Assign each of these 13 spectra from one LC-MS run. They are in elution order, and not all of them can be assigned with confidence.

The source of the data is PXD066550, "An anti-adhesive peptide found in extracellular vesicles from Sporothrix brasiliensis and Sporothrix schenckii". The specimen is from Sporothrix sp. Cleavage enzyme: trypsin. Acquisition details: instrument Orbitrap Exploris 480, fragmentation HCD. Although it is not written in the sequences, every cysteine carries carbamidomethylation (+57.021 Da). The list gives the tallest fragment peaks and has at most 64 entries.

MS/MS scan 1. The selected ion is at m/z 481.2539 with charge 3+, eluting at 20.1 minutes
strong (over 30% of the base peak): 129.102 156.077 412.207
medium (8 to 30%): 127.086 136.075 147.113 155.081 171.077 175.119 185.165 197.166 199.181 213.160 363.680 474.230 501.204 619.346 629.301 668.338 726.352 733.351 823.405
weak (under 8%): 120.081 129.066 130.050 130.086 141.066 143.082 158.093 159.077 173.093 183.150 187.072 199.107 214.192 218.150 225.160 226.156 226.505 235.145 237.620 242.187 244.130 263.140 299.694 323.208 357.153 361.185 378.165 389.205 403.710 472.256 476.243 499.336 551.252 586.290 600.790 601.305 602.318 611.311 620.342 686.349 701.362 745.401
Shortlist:
- KIVYDPPKGSSGGH (confidence 0.99)
Calculated monoisotopic mass: 1440.7361 Da | Error: +2.6 ppm | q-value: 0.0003
Peaks accounted for:
ion	m/z
imm. Y	136.08
y1	156.08
internal-IV-CO	185.17
internal-IV	213.16
a2	214.19
b2-NH3	225.16
internal-PK	226.16
internal-VY-CO	235.15
b2	242.19
internal-VY	263.14
internal-PPK	323.21
y4	357.15
y8++	363.68
internal-VYD	378.17
y9++	412.21
y6	501.20
y11++	551.25
y12++	600.79
b5-NH3	602.32
b5	619.35
y7	629.30
y8	726.35
y9	823.41

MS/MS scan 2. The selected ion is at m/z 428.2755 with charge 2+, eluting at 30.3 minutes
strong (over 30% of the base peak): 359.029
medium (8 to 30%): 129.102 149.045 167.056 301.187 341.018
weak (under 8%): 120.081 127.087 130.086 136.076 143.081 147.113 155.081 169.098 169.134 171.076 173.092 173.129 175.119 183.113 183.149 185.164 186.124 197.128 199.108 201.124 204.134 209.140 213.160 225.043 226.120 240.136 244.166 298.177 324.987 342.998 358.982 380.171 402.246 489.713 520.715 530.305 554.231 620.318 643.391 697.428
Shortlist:
- VIIQQVR (confidence 0.45)
- VILQQVR (confidence 0.45)
Peaks accounted for (first sequence):
ion	m/z
y1	175.12
a2	185.16
b2	213.16
y3	402.25
y4	530.31
y5	643.39

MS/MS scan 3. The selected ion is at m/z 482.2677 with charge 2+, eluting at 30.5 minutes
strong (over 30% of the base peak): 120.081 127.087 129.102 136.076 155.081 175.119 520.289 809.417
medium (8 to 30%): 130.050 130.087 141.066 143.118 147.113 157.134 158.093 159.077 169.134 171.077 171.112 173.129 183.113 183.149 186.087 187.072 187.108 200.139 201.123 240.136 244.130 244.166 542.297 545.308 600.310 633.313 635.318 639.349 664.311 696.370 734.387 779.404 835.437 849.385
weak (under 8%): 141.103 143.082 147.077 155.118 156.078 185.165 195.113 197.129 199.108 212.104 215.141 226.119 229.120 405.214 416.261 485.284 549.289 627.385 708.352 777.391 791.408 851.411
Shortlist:
- KTVDPFTR (confidence 0.99)
Calculated monoisotopic mass: 962.5185 Da | Error: +2.4 ppm | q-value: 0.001
Peaks accounted for:
ion	m/z
imm. F	120.08
y1-NH3	158.09
y1	175.12
y4	520.29
y5	635.32
y6	734.39
y7	835.44

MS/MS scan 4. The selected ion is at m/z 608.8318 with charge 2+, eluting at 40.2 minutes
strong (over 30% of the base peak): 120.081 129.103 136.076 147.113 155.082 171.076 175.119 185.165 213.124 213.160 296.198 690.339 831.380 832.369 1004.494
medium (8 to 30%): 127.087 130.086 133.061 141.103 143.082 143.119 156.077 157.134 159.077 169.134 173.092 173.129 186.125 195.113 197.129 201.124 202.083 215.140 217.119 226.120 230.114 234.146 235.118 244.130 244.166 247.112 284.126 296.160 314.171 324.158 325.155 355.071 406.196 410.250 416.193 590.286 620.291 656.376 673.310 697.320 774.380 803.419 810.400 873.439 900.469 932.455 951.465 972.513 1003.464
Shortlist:
- LVSNLANVGDSK (confidence 0.99)
Calculated monoisotopic mass: 1215.6459 Da | Error: +2.6 ppm | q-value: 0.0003
Peaks accounted for:
ion	m/z
y1-H2O	129.10
y1-NH3	130.09
y1	147.11
a2	185.17
b2	213.16
y2-NH3	217.12
y2	234.15
y4	406.20
y7-NH3	673.31
y7	690.34
y8	803.42
y10	1004.49

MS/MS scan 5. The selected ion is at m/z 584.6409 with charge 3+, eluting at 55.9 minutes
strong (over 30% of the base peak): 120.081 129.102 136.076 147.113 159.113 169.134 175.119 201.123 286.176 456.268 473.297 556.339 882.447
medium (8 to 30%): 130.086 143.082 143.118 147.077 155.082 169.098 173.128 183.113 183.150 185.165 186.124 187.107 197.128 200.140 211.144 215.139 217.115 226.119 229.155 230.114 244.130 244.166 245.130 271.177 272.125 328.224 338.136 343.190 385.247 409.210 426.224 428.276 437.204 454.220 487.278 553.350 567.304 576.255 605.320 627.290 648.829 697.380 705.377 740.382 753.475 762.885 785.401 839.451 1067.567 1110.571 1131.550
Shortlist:
- AAETGLVDGVVLSNHGGR (confidence 0.99)
Calculated monoisotopic mass: 1750.8962 Da | Error: +2.7 ppm | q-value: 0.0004
Peaks accounted for:
ion	m/z
b2	143.08
y1	175.12
a3	244.13
b3	272.13
y4	426.22
y12++	605.32
y6	627.29
y7	740.38
y8	839.45
y11	1110.57

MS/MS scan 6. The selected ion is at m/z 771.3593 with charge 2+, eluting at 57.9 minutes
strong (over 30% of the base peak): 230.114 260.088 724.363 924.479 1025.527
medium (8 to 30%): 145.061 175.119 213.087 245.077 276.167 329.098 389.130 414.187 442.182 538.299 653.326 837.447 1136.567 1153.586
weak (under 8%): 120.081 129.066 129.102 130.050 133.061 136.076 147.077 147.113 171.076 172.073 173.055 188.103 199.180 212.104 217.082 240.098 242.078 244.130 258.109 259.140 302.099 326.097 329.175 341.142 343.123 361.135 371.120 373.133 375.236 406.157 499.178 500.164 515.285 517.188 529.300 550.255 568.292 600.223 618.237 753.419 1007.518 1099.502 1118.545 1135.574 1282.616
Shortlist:
- SGDEQTSLADYVTR (confidence 0.99)
Calculated monoisotopic mass: 1540.7005 Da | Error: +2.3 ppm | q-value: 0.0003
Peaks accounted for:
ion	m/z
imm. Y	136.08
b2	145.06
internal-GD	173.06
y1	175.12
internal-QT-H2O	212.10
internal-DE-CO	217.08
internal-QT	230.11
internal-EQ-H2O	240.10
b3-H2O	242.08
internal-DE	245.08
internal-EQ	258.11
y2-NH3	259.14
b3	260.09
y2	276.17
internal-GDE	302.10
a4	361.14
b4-H2O	371.12
internal-DEQ	373.13
y3	375.24
b4	389.13
b5-H2O	499.18
b5-NH3	500.16
b5	517.19
y4	538.30
y10-H2O++	568.29
b6-H2O	600.22
b6	618.24
y5	653.33
y6	724.36
y7	837.45
y8	924.48
y9-H2O	1007.52
y9	1025.53
y10-H2O	1135.57
y10-NH3	1136.57
y10	1153.59

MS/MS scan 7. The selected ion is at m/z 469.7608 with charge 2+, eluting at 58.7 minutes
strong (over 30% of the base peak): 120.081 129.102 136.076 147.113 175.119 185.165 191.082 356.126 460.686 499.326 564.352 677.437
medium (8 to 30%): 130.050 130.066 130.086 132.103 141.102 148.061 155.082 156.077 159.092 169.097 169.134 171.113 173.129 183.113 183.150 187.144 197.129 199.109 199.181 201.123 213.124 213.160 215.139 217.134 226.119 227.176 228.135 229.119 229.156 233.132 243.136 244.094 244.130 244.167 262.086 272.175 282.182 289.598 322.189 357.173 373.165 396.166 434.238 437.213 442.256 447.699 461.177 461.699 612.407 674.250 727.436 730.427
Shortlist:
- TCLYLIR (confidence 0.85)
Calculated monoisotopic mass: 937.5055 Da | Error: +1.6 ppm | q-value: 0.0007
Peaks accounted for:
ion	m/z
imm. Y	136.08
y1	175.12
b2	262.09
y4	564.35
y5	677.44

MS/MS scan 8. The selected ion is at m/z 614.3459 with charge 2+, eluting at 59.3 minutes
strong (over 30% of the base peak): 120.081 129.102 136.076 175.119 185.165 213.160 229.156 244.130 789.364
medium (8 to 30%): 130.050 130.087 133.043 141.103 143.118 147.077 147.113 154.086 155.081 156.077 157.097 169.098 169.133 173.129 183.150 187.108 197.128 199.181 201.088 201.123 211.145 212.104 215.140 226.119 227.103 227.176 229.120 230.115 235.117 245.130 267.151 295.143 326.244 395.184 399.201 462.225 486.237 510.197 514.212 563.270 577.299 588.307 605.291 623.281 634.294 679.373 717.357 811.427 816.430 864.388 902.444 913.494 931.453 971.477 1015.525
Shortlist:
- LVLLPETADEK (confidence 0.99)
Calculated monoisotopic mass: 1226.6758 Da | Error: +1.2 ppm | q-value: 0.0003
Peaks accounted for:
ion	m/z
y1-H2O	129.10
y1-NH3	130.09
y1	147.11
a2	185.17
b2	213.16
b3	326.24
y7++	395.18
y4	462.23
internal-PETAD	514.21
y5	563.27
y7	789.36
y8	902.44
y9	1015.53

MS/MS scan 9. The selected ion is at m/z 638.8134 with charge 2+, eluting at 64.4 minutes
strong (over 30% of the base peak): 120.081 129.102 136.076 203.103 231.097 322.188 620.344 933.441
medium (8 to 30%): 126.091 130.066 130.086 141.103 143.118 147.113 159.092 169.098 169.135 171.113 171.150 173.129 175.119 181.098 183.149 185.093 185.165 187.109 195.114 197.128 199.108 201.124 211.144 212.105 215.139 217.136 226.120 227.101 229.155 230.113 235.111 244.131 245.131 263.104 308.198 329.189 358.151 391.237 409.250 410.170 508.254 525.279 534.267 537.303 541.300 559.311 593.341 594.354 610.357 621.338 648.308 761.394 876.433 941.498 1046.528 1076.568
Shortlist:
- TELGDLNPDFR (confidence 0.99)
Calculated monoisotopic mass: 1275.6095 Da | Error: +2.1 ppm | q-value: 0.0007
Peaks accounted for:
ion	m/z
imm. F	120.08
y1	175.12
a2	203.10
b2	231.10
y2	322.19
y4	534.27
y5	648.31
y6	761.39
y8	933.44
y9	1046.53

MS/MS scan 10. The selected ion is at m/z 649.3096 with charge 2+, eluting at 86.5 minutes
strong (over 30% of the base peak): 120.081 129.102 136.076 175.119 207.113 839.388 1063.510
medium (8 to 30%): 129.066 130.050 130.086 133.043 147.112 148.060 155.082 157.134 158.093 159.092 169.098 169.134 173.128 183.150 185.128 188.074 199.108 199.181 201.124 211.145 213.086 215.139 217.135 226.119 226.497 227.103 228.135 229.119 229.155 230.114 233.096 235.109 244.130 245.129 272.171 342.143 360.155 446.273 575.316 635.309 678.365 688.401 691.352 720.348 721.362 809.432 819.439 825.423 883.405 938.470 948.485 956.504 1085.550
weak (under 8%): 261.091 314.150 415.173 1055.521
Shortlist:
- SFDEMLELASR (confidence 0.99)
Calculated monoisotopic mass: 1296.6020 Da | Error: +2.0 ppm | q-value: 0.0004
Peaks accounted for:
ion	m/z
imm. F	120.08
y1-NH3	158.09
y1	175.12
a2	207.11
b2	235.11
y4	446.27
y5	575.32
y6	688.40
y7	819.44
y8	948.49
y9	1063.51

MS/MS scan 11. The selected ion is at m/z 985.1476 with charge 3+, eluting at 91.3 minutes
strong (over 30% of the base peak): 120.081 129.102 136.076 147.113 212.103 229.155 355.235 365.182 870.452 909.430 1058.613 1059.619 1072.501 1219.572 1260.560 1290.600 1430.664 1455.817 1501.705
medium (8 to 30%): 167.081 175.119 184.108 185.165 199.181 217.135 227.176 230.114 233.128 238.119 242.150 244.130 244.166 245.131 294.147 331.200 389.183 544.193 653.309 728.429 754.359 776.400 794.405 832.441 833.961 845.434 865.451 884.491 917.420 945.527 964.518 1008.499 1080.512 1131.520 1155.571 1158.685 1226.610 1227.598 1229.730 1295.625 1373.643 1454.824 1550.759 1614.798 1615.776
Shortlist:
- TKDYPFVVDETPSAIAFYDTQTVAM[Oxidation]K (confidence 0.90)
Calculated monoisotopic mass: 2952.4103 Da | Error: +3.6 ppm | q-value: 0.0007
Peaks accounted for:
ion	m/z
imm. F	120.08
y1-H2O	129.10
imm. Y	136.08
y1	147.11
y2	294.15
y3	365.18
y7-H2O	776.40
y7	794.41
y8-CH4SO	845.43
y8	909.43
y9-CH4SO	1008.50
y9	1072.50
b19++	1080.51
y10-CH4SO	1155.57
y10	1219.57
y11-CH4SO	1226.61
y11	1290.60
b11	1295.63
b14	1550.76
Likely co-fragmented peptide: LLQLAGIEDVYTSSSGSTK [z=2] - b2 227.18, b3 355.24, y7 653.31, y8 754.36, y9 917.42, y11 1131.52, y12 1260.56, y13 1373.64, y14 1430.66, y15 1501.71

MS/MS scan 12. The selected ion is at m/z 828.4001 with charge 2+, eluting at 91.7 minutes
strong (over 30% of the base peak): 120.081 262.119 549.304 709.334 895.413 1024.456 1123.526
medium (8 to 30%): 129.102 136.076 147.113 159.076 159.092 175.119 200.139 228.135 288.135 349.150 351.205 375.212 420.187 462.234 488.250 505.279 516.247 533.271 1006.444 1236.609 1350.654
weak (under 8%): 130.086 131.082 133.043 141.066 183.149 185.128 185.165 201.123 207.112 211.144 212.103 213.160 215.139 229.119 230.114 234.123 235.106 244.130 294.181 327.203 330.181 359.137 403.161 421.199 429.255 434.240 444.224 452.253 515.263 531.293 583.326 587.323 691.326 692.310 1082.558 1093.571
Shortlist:
- ASFNLVEWCPTGFK (confidence 0.99)
Calculated monoisotopic mass: 1654.7814 Da | Error: +2.6 ppm | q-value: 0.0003
Peaks accounted for:
ion	m/z
imm. F	120.08
y1-H2O	129.10
y1-NH3	130.09
a2	131.08
imm. C(cam)	133.04
b2-H2O	141.07
y1	147.11
b2	159.08
imm. W	159.09
internal-LV-CO	185.17
internal-NL-CO	200.14
internal-VE-CO	201.12
internal-SF-CO	207.11
internal-LV	213.16
internal-NL	228.14
internal-VE	229.12
internal-FN-CO	234.12
internal-SF	235.11
internal-FN	262.12
b3-H2O	288.14
y2	294.18
internal-NLV	327.20
internal-SFN	349.15
y3	351.21
internal-CPT	359.14
b4-NH3	403.16
b4	420.19
y4-H2O	434.24
y4	452.25
internal-SFNL	462.23
a5	505.28
b5-H2O	515.26
b5-NH3	516.25
y5-H2O	531.29
b5	533.27
y5	549.30
y6-H2O	691.33
y6-NH3	692.31
y6	709.33
y7	895.41
y8-H2O	1006.44
y8	1024.46
y9	1123.53
y10	1236.61
y11	1350.65

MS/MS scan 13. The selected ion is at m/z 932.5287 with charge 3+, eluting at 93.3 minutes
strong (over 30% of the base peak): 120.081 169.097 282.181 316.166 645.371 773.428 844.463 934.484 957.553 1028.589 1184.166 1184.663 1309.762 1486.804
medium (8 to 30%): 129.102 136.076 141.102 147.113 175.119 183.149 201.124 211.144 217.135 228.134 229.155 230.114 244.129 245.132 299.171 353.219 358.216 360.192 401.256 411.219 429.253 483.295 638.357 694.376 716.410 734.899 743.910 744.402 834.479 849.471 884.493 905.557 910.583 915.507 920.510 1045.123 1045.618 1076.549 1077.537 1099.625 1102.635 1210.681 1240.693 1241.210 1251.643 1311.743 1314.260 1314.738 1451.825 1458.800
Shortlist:
- APFLYDAGARPLTLPIAAIAGAGTVVNR (confidence 0.99)
Calculated monoisotopic mass: 2794.5494 Da | Error: +5.3 ppm | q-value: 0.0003
Peaks accounted for:
ion	m/z
imm. F	120.08
imm. Y	136.08
a2	141.10
b2	169.10
y1	175.12
internal-PL-CO	183.15
internal-TV	201.12
internal-PL	211.14
internal-AGT	230.11
internal-PIA	282.18
b3	316.17
internal-PIAA	353.22
internal-PFL	358.22
a4	401.26
b4	429.25
y6	645.37
y7	716.41
b14-H2O++	734.90
b14++	743.91
y8	773.43
y9	844.46
b17++	884.49
y10	957.55
y11	1028.59
y22++	1045.12
y22++ M+1	1045.62
y12	1099.63
y23++	1102.64
y24++	1184.17
y24++ M+1	1184.66
y25++	1240.69
y14	1309.76
y26++	1314.26
b14	1486.80